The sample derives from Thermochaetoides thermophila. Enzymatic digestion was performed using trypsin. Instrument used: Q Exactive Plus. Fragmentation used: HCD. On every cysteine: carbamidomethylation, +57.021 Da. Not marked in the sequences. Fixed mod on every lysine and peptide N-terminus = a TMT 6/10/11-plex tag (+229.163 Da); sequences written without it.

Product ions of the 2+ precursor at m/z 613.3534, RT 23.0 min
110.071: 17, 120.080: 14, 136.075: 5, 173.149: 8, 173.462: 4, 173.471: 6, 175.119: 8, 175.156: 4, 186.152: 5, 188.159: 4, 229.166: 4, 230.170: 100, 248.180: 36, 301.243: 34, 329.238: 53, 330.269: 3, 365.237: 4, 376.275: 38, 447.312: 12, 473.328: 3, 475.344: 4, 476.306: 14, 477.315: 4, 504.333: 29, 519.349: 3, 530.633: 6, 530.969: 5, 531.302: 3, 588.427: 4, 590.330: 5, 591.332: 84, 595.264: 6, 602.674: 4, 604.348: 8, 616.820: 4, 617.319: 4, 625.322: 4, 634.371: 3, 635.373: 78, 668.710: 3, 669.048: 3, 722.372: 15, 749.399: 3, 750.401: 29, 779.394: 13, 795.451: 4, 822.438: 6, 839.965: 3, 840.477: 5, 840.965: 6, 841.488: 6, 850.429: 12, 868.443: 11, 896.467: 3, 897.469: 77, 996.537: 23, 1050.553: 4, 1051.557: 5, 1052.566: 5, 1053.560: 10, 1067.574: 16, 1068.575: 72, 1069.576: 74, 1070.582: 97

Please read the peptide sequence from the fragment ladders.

Charge 2+ and m/z 613.3534 put the neutral mass of the precursor at 1224.692 Da.

y series from the C-terminal end, starting value H2O + H+ (19.018):
y1 376.275: +357.257 = K(+229.16)
y2 447.312: +71.037 = A
y3 504.333: +57.021 = G
y4 635.373: +131.040 = M
y5 750.401: +115.028 = D
y6 897.469: +147.068 = F
Last y ion to MH+: 328.23 = V with the terminal +229.16

b series, reading in from the N-terminus, initial value a proton (1.007):
b1 329.238: +328.231 = V with the terminal +229.16
b2 476.306: +147.068 = F
b3 591.332: +115.026 = D
b4 722.372: +131.040 = M
b5 779.394: +57.022 = G
b6 850.429: +71.035 = A
From the last b ion up to MH+ less water: 357.26 = K(+229.16)

Calculated mass 1224.694 Da; matched peptide VFDMGAK.

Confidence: 99%
Fragment matches:
mz,ion
120.080,F immonium
230.170,tag ion
301.243,a1
329.238,b1
376.275,y1
447.312,y2
476.306,b2
504.333,y3
591.332,b3
604.348,precursor-H2O²⁺
635.373,y4
722.372,b4
750.401,y5
779.394,b5
822.438,a6
850.429,b6
897.469,y6